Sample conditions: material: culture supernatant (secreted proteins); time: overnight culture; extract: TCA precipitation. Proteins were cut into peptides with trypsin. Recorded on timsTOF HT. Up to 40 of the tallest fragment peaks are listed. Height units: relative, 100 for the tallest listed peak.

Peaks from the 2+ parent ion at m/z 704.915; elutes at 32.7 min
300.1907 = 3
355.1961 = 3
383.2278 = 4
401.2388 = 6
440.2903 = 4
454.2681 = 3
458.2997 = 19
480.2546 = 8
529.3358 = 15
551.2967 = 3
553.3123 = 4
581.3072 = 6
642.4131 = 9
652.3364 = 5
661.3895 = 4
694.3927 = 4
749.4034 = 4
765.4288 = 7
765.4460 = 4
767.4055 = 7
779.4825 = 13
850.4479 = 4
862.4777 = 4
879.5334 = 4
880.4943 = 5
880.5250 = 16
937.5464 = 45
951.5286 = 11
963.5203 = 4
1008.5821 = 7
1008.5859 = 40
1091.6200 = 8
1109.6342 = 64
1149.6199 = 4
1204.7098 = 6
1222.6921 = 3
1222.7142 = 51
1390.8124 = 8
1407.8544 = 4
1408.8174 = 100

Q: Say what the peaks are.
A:
y4	458.2997
y5	529.3358
y6	642.4131
y7	779.4825
y8	880.5250
y9	937.5464
y10	1008.5821
y11	1109.6342
y12	1222.7142
y13++	661.3895
b3	300.1907
b4	401.2388
b8	767.4055
b9	880.4943
b10	951.5286
b12	1149.6199
y4-H2O	440.2903
y11-H2O	1091.6200
y12-H2O	1204.7098
b4-H2O	383.2278
b5-H2O	454.2681
b8-H2O	749.4034
b9-H2O	862.4777
prec	1408.8174

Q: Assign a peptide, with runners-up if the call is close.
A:
#1 SVITAGTHLAPTIK (confidence 99%)